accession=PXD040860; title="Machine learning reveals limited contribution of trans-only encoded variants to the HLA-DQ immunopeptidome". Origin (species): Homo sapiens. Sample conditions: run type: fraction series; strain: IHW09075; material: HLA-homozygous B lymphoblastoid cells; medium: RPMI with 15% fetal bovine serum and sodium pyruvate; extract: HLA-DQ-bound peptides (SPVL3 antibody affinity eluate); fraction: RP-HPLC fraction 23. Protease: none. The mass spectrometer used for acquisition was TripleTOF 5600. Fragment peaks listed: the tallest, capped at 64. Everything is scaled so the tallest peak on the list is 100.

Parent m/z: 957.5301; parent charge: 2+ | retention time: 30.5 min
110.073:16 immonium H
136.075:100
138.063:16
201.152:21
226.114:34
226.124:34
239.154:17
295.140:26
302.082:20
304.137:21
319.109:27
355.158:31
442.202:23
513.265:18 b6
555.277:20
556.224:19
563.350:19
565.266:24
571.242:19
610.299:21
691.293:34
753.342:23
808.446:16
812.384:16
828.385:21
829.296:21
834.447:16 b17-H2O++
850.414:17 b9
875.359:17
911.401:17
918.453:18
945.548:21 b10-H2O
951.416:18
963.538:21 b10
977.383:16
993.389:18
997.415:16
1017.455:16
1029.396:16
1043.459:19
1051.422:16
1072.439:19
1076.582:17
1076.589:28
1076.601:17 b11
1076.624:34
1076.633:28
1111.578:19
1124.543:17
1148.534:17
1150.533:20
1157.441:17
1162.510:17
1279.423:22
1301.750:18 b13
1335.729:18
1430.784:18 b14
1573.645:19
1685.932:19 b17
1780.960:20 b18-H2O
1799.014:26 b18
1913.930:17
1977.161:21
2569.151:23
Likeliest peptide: GPSSLAVHTILPQESPALP 90%
Share of listed intensity explained: 16%; Bonds covered: 8 of 18; Organism: Homo sapiens; Stretches of unproven order: G1-A6, V7-T9, P12-Q13, S15-A17